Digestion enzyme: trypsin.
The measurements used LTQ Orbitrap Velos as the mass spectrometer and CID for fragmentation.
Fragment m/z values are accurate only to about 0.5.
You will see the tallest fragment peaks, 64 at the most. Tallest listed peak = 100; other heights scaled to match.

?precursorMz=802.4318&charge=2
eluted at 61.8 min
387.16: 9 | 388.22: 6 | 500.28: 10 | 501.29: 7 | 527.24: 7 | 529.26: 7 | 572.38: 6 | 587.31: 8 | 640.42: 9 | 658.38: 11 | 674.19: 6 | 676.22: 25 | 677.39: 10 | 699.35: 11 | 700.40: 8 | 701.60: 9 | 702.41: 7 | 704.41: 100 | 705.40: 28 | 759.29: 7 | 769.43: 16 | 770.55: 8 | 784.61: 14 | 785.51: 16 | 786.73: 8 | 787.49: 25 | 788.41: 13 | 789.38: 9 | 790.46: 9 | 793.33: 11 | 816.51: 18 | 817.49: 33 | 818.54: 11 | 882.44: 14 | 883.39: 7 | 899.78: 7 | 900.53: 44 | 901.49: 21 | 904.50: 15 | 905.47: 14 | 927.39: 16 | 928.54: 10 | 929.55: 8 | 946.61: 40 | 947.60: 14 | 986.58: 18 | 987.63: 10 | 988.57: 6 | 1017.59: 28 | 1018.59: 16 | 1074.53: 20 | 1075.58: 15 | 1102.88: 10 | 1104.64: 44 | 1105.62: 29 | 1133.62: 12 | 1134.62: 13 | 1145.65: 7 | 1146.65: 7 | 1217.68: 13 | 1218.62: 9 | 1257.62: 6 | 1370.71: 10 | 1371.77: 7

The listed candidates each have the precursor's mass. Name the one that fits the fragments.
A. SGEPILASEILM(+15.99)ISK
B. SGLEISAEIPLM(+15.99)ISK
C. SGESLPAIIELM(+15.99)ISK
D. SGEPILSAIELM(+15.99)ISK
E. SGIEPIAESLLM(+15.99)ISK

B fits best. Matched b and y ions per candidate: 3 for A, 16 for B, 3 for C, 3 for D and 6 for E.

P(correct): 99%
Fragment matches: 387.16 = b(4); 500.28 = b(5); 587.31 = b(6); 640.42 = b(7)-H2O; 658.38 = b(7); 674.19 = y(12)(2+); 704.41 = y(6); 705.40 = y(6) M+1; 769.43 = b(8)-H2O; 770.55 = b(8)-H2O M+1; 787.49 = b(8); 788.41 = b(8) M+1; 793.33 = precursor-H2O(2+); 817.49 = y(7); 818.54 = y(7) M+1; 882.44 = b(9)-H2O; 883.39 = b(9)-H2O M+1; 900.53 = b(9); 901.49 = b(9) M+1; 946.61 = y(8); 947.60 = y(8) M+1; 1017.59 = y(9); 1018.59 = y(9) M+1; 1104.64 = y(10); 1105.62 = y(10) M+1; 1217.68 = y(11); 1218.62 = y(11) M+1; 1257.62 = b(12); 1370.71 = b(13); 1371.77 = b(13) M+1